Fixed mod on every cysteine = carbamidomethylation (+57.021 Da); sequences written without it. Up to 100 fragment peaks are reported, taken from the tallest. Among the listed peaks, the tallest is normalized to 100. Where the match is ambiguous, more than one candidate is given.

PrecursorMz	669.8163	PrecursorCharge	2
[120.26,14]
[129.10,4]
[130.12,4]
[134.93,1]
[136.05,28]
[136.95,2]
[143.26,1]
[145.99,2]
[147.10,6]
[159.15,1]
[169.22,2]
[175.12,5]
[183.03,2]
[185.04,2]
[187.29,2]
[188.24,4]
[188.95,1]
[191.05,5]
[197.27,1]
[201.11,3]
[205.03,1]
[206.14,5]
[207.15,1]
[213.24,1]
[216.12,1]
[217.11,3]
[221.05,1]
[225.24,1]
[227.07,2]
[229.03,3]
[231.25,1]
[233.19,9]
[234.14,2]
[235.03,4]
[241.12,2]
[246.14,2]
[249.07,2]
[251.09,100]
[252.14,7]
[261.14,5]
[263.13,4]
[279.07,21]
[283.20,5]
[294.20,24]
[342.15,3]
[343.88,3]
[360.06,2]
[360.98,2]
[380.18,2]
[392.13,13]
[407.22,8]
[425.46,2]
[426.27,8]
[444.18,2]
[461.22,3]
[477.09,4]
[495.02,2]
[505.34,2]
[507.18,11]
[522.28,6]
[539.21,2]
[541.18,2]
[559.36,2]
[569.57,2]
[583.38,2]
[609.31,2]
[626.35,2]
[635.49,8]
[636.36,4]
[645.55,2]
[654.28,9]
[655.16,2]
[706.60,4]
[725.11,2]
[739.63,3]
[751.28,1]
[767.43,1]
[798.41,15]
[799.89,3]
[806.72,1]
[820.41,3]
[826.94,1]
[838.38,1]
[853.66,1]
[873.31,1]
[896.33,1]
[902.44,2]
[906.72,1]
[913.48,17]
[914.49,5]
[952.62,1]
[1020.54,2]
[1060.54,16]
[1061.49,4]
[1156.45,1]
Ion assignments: imm F 120.26 | y1-H2O 129.10 | imm Y 136.05 | y1 147.10 | a2 251.09 | b2-H2O 261.14 | b2 279.07 | y2 294.20 | y3 407.22 | b3 426.27 | y4-NH3 505.34 | y4 522.28 | b4 541.18 | y5 635.49 | y5 13C 636.36 | y6 798.41 | y7 913.48 | y8 1060.54 | y8 13C 1061.49
Proposed sequence: DYFDYLDIFK - 0.99
Modified residues: none; Elemental formula: C66H87N11O19; Calculated monoisotopic mass: 1337.6180 Da; Explained intensity: 58%; Bond coverage: 8 of 9; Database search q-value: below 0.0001; Observed mass: 1337.618 Da

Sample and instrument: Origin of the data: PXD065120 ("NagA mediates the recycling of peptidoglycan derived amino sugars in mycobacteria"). Species of origin: Mycolicibacterium smegmatis. The sample: material: whole cells; medium: Middlebrook 7H9; time: mid-exponential phase (OD600 0.8); genotype: nagA deletion mutant. Proteins were proteolysed with trypsin. Which instrument? Orbitrap Fusion. Fragments were measured at unit resolution, so match them within 0.5 m/z.